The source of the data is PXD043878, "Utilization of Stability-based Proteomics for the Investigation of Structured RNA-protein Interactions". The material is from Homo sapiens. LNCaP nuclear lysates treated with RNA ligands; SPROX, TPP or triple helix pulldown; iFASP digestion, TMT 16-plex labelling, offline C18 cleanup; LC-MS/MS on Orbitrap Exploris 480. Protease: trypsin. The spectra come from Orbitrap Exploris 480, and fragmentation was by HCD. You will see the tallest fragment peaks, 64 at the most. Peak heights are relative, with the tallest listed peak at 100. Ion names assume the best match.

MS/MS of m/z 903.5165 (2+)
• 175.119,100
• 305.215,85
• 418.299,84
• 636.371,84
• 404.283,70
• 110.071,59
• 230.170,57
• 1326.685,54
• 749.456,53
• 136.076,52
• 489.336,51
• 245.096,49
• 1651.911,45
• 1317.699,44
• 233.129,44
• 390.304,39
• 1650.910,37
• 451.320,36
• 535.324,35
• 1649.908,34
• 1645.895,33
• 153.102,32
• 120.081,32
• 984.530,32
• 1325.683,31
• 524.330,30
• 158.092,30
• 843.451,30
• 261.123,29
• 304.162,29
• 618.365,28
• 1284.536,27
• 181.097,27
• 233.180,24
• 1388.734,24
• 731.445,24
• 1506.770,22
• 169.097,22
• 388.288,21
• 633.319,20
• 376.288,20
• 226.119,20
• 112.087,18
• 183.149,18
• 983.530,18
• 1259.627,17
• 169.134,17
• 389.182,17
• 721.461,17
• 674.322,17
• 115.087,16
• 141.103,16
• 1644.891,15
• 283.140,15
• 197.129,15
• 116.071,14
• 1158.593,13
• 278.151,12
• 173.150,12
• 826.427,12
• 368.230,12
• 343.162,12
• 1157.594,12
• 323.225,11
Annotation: 112.087 = immonium R-NH3, 136.076 = immonium Y, 158.092 = y1-NH3, 175.119 = y1, 283.140 = PQG internal, 305.215 = intact tag, 389.182 = YPQ internal, 390.304 = a1, 418.299 = b1, 489.336 = b2, 826.427 = y8-NH3, 843.451 = y8, 1317.699 = y12, 1388.734 = y13
Potential peptides:
* [TMTpro]-LAPITYPQGLAMAR (90%)
Modified residues: a TMTpro tag on the N-terminus; Chemical formula: C76[13C]7H137N19[15N]2O21S; Calculated monoisotopic mass: 1805.0194 Da; Precursor error: -0.5 ppm; Share of listed intensity explained: 30%; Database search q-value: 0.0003; Protein: Ras-related C3 botulinum toxin substrate 3 (RAC3, P60763); Residues the ladder does not order: P3-Y6, P7-A13